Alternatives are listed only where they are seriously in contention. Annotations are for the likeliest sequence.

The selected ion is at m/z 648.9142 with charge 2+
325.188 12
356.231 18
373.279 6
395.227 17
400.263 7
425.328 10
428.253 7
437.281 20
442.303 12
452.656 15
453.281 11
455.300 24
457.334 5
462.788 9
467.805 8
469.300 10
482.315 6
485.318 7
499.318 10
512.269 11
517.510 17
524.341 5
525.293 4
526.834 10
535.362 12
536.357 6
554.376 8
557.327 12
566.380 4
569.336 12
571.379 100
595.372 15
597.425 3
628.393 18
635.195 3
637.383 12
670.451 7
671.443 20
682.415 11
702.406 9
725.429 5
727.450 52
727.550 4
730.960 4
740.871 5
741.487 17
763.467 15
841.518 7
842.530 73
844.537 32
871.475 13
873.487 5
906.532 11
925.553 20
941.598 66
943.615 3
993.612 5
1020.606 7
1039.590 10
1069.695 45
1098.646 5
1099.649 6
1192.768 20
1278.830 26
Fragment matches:
356.23  b3
373.28  y3
437.28  b4-H2O
442.30  internal LKVT
455.30  b4
462.79  b9++
526.83  y10-NH3++
535.36  y10++
571.38  y5
670.45  y6
741.49  y7
842.53  y8
906.53  b9-H2O
941.60  y9
1020.61  b10-NH3
1069.70  y10
Leading candidate: NLKVTAVPTLLK (high)
PTMs: none | Chemical formula: C60H109N15O16 | Intensity explained: 45% | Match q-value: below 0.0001 | Protein: Thioredoxin domain-containing protein 17 (TXNDC17, Q9BRA2) | Species: Homo sapiens | Precursor neutral mass: 1295.814 Da

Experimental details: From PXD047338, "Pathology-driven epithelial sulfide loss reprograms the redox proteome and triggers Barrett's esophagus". Species: Homo sapiens. Recorded for this sample: material: esophageal biopsy. The peptides result from digestion with trypsin. MS/MS acquired on timsTOF Pro 2.